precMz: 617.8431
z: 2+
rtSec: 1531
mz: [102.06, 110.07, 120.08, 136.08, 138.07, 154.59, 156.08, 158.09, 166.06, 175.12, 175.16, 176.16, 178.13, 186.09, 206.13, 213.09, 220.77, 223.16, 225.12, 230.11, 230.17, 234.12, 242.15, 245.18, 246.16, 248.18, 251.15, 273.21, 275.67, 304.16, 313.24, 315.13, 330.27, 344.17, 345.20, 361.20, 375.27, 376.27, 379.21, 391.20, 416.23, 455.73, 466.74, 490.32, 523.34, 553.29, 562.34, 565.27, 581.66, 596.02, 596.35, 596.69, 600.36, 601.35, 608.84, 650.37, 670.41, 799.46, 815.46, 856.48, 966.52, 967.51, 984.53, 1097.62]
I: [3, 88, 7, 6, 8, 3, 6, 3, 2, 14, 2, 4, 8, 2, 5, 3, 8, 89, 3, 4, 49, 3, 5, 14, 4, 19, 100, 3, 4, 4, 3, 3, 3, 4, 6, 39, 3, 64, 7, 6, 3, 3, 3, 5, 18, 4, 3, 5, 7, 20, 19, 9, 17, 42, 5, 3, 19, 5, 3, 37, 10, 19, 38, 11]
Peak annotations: y1 +K[+229.1629] = 376.27; y2 +F = 523.34; y3 +F = 670.41; y4 +E = 799.46; y5 +G = 856.48; y6 +Q = 984.53; y7 +L = 1097.62; b2 +HL = 251.15; b3 +Q = 379.21; b5 +GE = 565.27; y6-H2O = 966.52; y6-NH3 = 967.51; b3-H2O = 361.20; a2 = 223.16; precursor-H2O++ = 608.84; internal-QG-CO = 158.09; internal-QG = 186.09; internal-LQ = 242.15; internal-QGE = 315.13; immonium E = 102.06; immonium H = 110.07; immonium F = 120.08; cleaved tag = 230.17
Top hit: HLQGEFFK[+229.1629]
Certainty: 99%
Other contenders: none
Modifications: a TMT 6/10/11-plex tag on K8 | Chemical formula: C56[13C]4H88N13[15N]O14 | Calculated mass: 1233.6709 Da | Intensity explained: 68% | Backbone bonds with an ion: 7 of 7 | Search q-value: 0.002 | Protein: Branched-chain-amino-acid aminotransferase (ilvE, A0A6P1ZGY0) | Taxon: Oceanidesulfovibrio marinus | Observed mass: 1233.672 Da

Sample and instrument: Source species: Oceanidesulfovibrio marinus. A sulfate-reducing bacterium isolated from deep-sea cold seep sediment was grown in sulfate-reducing medium with different added sulfur sources (sulfate, thiosulfate, sulfite, sulfide) or incubated in situ at a cold seep versus the laboratory, and its proteome was compared by TMT-labelled quantitative proteomics. The runs are high-pH reverse-phase fractions of a pooled TMT-labelled peptide mixture. Conditions of this sample: run type: fraction series; strain: CS1; material: cells. Enzyme used for proteolysis: trypsin. Measured on Q Exactive Plus (HCD).